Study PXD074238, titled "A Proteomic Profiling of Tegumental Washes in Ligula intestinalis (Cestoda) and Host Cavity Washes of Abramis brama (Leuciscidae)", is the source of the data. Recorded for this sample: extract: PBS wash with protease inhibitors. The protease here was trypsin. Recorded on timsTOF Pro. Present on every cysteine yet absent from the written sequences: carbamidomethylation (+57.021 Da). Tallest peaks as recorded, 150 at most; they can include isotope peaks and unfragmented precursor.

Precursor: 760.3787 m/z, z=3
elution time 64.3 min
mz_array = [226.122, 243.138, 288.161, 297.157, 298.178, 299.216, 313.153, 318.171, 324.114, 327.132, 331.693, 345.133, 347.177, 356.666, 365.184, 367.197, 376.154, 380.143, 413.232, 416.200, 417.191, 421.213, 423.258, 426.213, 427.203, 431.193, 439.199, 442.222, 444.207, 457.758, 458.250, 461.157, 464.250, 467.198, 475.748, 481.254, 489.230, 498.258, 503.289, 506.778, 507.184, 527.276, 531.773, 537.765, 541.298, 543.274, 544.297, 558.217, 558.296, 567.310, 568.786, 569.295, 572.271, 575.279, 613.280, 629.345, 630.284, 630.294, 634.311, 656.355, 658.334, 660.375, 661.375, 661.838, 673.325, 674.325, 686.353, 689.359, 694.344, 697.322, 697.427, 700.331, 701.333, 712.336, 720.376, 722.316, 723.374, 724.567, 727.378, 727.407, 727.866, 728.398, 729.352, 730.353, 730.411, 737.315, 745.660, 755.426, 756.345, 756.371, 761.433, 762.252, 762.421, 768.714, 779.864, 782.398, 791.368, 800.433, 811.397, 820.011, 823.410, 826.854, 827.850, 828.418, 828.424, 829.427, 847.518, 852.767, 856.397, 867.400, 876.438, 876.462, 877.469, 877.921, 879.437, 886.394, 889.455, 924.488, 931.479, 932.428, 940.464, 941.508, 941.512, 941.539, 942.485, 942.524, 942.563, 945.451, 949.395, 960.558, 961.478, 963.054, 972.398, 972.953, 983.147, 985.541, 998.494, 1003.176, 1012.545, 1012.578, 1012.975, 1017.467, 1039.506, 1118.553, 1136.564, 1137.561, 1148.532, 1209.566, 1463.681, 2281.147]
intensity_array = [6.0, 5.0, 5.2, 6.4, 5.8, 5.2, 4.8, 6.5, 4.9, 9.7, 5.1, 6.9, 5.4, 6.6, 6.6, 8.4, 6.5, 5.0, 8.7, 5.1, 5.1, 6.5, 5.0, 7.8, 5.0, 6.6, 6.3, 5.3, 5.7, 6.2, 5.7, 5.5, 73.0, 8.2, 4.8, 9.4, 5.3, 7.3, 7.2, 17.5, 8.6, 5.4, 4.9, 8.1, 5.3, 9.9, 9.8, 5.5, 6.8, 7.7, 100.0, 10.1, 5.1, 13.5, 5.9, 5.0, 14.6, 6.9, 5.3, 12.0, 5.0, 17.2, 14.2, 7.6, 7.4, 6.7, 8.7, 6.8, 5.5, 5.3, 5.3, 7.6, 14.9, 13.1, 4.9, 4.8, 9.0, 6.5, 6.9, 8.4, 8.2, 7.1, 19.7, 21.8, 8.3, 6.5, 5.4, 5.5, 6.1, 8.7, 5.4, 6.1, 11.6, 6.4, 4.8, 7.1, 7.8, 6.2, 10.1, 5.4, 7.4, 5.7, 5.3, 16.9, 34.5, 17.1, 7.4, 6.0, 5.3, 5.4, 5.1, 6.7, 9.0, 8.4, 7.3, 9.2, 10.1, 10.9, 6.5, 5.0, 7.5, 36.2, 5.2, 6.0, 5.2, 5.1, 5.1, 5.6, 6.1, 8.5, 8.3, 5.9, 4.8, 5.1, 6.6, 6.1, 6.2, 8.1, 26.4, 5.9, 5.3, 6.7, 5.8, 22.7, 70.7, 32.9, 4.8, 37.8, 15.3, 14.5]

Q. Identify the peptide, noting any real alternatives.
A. WVDTQVVLAMPYDTPVPGYK
Assignment confidence: near certain, 99%

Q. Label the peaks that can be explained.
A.
568.786 → y10 2+
464.250 → y4
1136.564 → y10
941.508 → b8
828.424 → b7
1137.561 → y10 M+1
1012.545 → b9
1118.553 → y10-H2O
729.352 → b6
660.375 → y6
829.427 → b7 M+1
630.284 → b5
661.375 → y6 M+1
712.336 → b6-NH3
924.488 → b8-NH3
889.455 → y16 2+
811.397 → b7-NH3
367.197 → y3
931.479 → y17-NH3 2+
800.433 → a7
298.178 → int. TPV
1039.506 → y9
444.207 → int. VDTQ
634.311 → y11 2+
876.438 → y8
380.143 → int. YDT

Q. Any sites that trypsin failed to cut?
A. Zero.

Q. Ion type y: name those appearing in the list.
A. y3, y4, y6, y8, y9, y10, y11 and y16.

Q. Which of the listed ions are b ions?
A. b5, b6, b7, b8 and b9.